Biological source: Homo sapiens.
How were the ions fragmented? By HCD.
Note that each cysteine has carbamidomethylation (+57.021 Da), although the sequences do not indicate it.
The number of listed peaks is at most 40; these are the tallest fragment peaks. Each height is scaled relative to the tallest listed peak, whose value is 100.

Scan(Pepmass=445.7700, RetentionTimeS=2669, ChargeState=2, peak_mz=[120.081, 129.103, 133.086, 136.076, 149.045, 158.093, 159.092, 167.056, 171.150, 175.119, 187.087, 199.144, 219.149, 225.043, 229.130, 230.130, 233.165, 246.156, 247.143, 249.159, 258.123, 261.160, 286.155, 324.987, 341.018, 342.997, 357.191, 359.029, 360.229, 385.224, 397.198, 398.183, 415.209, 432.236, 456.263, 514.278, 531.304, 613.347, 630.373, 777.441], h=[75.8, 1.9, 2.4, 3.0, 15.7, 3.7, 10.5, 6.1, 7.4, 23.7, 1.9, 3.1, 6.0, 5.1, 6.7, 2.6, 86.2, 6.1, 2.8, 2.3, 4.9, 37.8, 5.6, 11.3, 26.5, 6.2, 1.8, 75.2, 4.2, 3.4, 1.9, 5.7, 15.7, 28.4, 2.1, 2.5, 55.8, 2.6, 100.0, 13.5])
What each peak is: immonium F 120.08; y1-NH3 158.09; immonium W 159.09; int VV-CO 171.15; y1 175.12; int VV 199.14; int FV-CO 219.15; y2-NH3 229.13; int WA-CO 230.13; a2 233.17; y2 246.16; int FV 247.14; int WA 258.12; b2 261.16; int VW 286.16; int VWA 357.19; b3 360.23; int VVW 385.22; y3-NH3 415.21; y3 432.24; int VVWA 456.26; y4-NH3 514.28; y4 531.30; y5-NH3 613.35; y5 630.37; y6 777.44
Candidate sequences:
#1 LFVVWAR (confidence 90%)
Modifications: none
Calculated mass: 889.5174 Da
Precursor mass error: +9.0 ppm
Backbone bonds with an ion: 6 of 6
Protein: Glutaryl-CoA dehydrogenase, mitochondrial (GCDH, Q92947)
Location: 221-227
Organism: Homo sapiens
Neutral mass: 889.525 Da